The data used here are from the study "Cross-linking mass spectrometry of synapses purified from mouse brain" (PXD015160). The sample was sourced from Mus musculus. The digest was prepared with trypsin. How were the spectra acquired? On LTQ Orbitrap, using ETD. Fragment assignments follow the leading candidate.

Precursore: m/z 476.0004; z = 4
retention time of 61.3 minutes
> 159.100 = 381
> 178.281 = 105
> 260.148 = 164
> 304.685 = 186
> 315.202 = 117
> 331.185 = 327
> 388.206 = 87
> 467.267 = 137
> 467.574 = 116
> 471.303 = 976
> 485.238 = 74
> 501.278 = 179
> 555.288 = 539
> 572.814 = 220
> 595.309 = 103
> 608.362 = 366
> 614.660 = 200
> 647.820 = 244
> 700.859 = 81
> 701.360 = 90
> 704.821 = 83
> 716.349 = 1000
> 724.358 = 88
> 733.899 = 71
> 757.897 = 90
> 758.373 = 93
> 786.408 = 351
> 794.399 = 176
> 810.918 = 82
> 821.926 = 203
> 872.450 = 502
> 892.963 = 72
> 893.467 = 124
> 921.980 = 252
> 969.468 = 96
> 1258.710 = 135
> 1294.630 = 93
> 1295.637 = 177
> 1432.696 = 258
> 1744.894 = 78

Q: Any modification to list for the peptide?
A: Yes. Mods: carbamidomethylation on C12.

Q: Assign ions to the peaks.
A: 501.278 [y5+]; 159.100 [z1+ +R]; 260.148 [z2+ +T]; 331.185 [z3+ +A]; 388.206 [z4+ +G]; 758.373 [z7+ +LC[Carbamidomethyl]P]; 969.468 [z9+ +NP]; 485.238 [z9++]; 1294.630 [z12+ +DPL]; 647.820 [z12++]; 716.349 [z13++ +H]; 794.399 [z14++ +R]; 595.309 [z16+++ +VP]; 315.202 [c3+ +TVP]; 471.303 [c4+ +R]; 608.362 [c5+ +H]; 304.685 [c5++]; 467.267 [c8++ +DPL]; 572.814 [c10++ +NP]; 757.897 [c13++ +LC[Carbamidomethyl]P]; 786.408 [c14++ +G]; 821.926 [c15++ +A]; 872.450 [c16++ +T]; 1295.637 [z12+H+]; 1432.696 [z13+H+]

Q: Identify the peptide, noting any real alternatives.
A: TVPRHDPLNPLC[Carbamidomethyl]PGATR 99%

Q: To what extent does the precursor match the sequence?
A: Calculation gives m/z 476.0007, hence an error of -0.7 ppm.

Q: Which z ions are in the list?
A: z1, z2, z3, z4, z7, z9, z12, z13, z14 and z16.

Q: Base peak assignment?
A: The peak at m/z 716.349 is the ion z13++, which here means the last 13 residues (HDPLNPLCPGATR), charge 2+.

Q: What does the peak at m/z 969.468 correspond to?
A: The annotation at m/z 969.468 is z9+, which stands for the last 9 residues (NPLCPGATR), charge 1+.